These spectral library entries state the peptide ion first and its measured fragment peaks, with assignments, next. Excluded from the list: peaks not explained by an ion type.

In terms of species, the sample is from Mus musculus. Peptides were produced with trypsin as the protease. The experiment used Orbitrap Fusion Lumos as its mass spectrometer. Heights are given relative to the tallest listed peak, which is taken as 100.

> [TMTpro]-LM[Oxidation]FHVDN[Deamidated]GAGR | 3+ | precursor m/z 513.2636
	110.071(100.0) "imm H"
	120.080(18.5) "imm F"
	158.092(7.3) "y1-17"
	175.118(18.7) "y1"
	215.113(7.4) "y2-17"
	305.214(12.6) "cleaved tag"
	360.198(97.9) "y4"
	390.302(9.1) "a1"
	418.298(30.2) "b1"
	458.198(6.5) "y5-17"
	475.225(61.7) "y5"
	501.335(28.6) "b2-64"
	565.333(31.4) "b2"
	573.225(6.0) "y6-17"
	590.252(81.2) "y6"
	648.403(56.1) "b3-64"
	684.410(18.5) "a3"
	689.320(54.9) "y7"
	712.401(33.3) "b3"
	785.463(22.1) "b4-64"
	821.464(55.1) "a4"
	826.379(27.6) "y8"
	849.461(14.7) "b4"
	973.444(8.4) "y9"
	1056.486(7.9) "y10-64"
	1114.586(6.3) "b7-64"
Certainty: 99%

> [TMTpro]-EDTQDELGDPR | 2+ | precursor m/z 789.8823
	158.092(1.6) "y1-17"
	175.119(13.3) "y1"
	254.161(2.7) "y2-18"
	255.145(6.7) "y2-17"
	272.171(100.0) "y2"
	305.214(1.1) "cleaved tag"
	434.257(3.8) "b1"
	549.283(5.1) "b2"
	650.332(1.5) "b3"
	686.347(1.6) "y6"
	778.389(2.8) "b4"
	893.416(5.8) "b5"
	994.463(1.1) "a6"
	1022.460(4.1) "b6"
	1030.478(1.3) "y9"
	1135.535(1.4) "b7"
	1192.564(1.2) "b8"
	1289.580(1.2) "b9-18"
	1307.592(12.2) "b9"
Certainty: 99%

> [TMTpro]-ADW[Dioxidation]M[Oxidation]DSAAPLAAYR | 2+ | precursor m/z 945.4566
	175.119(27.8) "y1"
	282.182(11.5) "int(APL)"
	305.215(12.3) "cleaved tag"
	321.156(9.3) "y2-17"
	348.257(10.5) "a1"
	353.219(11.3) "int(AAPL)"
	376.252(15.7) "b1"
	480.257(7.8) "y4"
	491.279(20.3) "b2"
	673.368(11.4) "y6-17"
	681.353(25.5) "a3"
	690.395(20.1) "y6"
	709.350(9.9) "b3"
	761.433(10.6) "y7"
	832.469(13.6) "y8"
	907.412(17.4) "b5-64"
	919.501(100.0) "y9"
	1034.525(13.0) "y10"
	1065.484(7.1) "b7-64"
	1117.564(7.6) "y11-64"
	1136.520(21.0) "b8-64"
	1200.521(8.1) "b8"
	1335.634(28.9) "y12-64"
	1450.665(12.2) "y13-64"
Certainty: 90%

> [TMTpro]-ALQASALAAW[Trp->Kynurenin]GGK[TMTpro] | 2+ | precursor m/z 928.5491
	305.214(39.4) "cleaved tag"
	348.257(44.4) "a1"
	376.251(100.0) "b1"
	451.321(30.3) "y1"
	489.336(65.2) "b2"
	508.341(22.1) "y2"
	565.363(68.4) "y3"
	589.398(15.3) "a3"
	617.394(81.5) "b3"
	660.435(14.1) "a4"
	688.431(53.4) "b4"
	738.409(20.1) "y4-17"
	747.467(15.0) "a5"
	755.438(56.2) "y4"
	775.463(61.2) "b5"
	826.474(64.1) "y5"
	846.500(80.5) "b6"
	897.508(48.2) "y6"
	920.041(14.0) "parent-17^2"
	959.582(69.2) "b7"
	1010.594(19.1) "y7"
	1030.620(74.0) "b8"
	1081.632(19.8) "y8"
	1101.657(28.9) "b9"
	1168.663(29.6) "y9"
	1239.698(22.8) "y10"
	1367.761(13.7) "y11"
Certainty: 90%